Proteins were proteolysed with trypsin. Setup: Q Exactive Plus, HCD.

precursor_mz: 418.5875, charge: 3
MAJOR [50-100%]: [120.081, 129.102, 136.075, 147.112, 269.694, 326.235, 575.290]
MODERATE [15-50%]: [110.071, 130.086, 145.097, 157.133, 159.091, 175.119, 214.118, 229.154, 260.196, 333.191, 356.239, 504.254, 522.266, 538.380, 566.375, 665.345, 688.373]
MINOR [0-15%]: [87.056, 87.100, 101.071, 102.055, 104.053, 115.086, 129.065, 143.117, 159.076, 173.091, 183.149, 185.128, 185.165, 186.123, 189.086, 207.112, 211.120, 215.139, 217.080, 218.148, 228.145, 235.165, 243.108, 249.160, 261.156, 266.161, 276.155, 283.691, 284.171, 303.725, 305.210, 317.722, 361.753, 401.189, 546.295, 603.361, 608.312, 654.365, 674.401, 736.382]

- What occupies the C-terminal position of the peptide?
  Lysine [K].

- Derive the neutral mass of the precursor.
  1252.741 Da [(m/z − 1.00728) × 3].

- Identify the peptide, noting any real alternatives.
  #1 ARKPLIAGNWK, probability 99%

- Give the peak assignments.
  129.102 y_1-H2O, 147.112 y_1, 575.290 y_5, 159.091 Imm-W, 130.086 y_1-NH3, 566.375 b_5, 504.254 y_4, 333.191 y_2, 688.373 y_6, 538.380 a_5, 356.239 b_3, 243.108 internal AGN, 87.056 Imm-N, 283.691 b_5++, 228.145 b_2, 211.120 b_2-NH3

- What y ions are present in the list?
  y1, y2, y4, y5 and y6.

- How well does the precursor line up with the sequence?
  With a calculated m/z of 418.5874, the error comes to +0.2 ppm.